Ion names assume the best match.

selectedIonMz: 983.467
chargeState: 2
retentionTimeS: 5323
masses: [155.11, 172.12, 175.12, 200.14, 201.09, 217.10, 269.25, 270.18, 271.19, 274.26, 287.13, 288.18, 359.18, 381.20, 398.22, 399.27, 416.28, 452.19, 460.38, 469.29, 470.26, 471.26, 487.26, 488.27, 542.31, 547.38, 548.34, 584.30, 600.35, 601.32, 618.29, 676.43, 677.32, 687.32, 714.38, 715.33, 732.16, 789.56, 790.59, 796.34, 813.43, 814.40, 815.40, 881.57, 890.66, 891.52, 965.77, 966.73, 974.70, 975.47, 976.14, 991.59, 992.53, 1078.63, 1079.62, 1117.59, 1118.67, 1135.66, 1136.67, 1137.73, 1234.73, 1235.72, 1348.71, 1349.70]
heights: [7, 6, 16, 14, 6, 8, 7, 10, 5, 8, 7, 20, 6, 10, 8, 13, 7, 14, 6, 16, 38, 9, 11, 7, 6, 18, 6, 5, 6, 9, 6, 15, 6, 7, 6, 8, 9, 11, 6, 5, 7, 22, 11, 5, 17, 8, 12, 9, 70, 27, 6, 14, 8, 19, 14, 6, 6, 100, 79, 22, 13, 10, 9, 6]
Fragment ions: 172.12 = a2 | 175.12 = y1 | 200.14 = b2 | 269.25 = b3-H2O | 270.18 = b3-NH3 | 274.26 = y2 | 287.13 = b3 | 398.22 = b4-H2O | 399.27 = b4-NH3 | 416.28 = b4 | 460.38 = y3 | 469.29 = b5-H2O | 470.26 = b5-NH3 | 471.26 = b5-NH3 iso1 | 487.26 = b5 | 547.38 = y4 | 548.34 = y4 iso1 | 600.35 = b6-H2O | 601.32 = b6-NH3 | 618.29 = b6 | 676.43 = y5 | 677.32 = y5 iso1 | 714.38 = b7-H2O | 715.33 = b7-NH3 | 789.56 = y6 | 790.59 = y6 iso1 | 813.43 = b8-H2O | 814.40 = b8-NH3 | 815.40 = b8-NH3 iso1 | 890.66 = y7 | 891.52 = y7 iso1 | 974.70 = p-H2O^2 | 991.59 = y8 | 992.53 = y8 iso1 | 1078.63 = y9 | 1079.62 = y9 iso1 | 1117.59 = y10-H2O | 1118.67 = y10-NH3 | 1135.66 = y10 | 1136.67 = y10 iso1 | 1234.73 = y11 | 1235.72 = y11 iso1 | 1348.71 = y12 | 1349.70 = y12 iso1
ID: QASEAMNVGSTTLESWVR [high]
Mods: none
Molecular formula: C82H132N24O30S
Monoisotopic mass: 1964.9262 Da
Explained intensity: 78%
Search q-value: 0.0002
Residues whose order the peaks leave open: Q1-A2

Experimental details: Digestion protease: trypsin. Acquisition details: instrument Orbitrap Fusion, fragmentation HCD. Fragments were measured at unit resolution, so match them within 0.5 m/z.